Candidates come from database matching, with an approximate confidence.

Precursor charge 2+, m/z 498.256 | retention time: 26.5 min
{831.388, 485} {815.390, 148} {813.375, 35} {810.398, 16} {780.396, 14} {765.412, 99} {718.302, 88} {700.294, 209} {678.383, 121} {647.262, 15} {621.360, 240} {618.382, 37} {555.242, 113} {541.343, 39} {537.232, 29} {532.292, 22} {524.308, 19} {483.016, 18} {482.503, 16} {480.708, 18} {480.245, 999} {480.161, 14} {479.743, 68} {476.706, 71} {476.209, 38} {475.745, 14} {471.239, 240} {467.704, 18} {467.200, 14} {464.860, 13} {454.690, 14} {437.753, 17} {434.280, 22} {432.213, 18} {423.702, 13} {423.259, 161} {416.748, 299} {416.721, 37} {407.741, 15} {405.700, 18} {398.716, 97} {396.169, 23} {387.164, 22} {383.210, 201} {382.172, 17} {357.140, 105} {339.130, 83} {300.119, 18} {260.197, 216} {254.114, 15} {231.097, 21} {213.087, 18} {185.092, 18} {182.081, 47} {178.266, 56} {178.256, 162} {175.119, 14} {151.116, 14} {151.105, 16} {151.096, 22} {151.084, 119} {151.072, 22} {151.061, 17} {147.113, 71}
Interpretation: ETSGPTYIK (prob. 99%)
Mods: none
Calculated mass: 994.4971 Da
Matched intensity: 37%
Backbone bonds with an ion: 7 of 8
Order taken from the database: E1-T2
Peaks accounted for:
- 147.113: y1
- 213.087: b2-H2O
- 231.097: b2
- 260.197: y2
- 300.119: b3-H2O
- 357.140: b4-H2O
- 383.210: y7++
- 423.259: y3
- 524.308: y4
- 555.242: b6-H2O
- 621.360: y5
- 678.383: y6
- 718.302: b7-H2O
- 765.412: y7
- 831.388: b8-H2O

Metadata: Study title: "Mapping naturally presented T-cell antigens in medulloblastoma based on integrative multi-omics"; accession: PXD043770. Species sampled: Homo sapiens. Which protease was used? None; the peptides were measured undigested. MS instrument: Orbitrap Fusion Lumos | fragmentation: CID.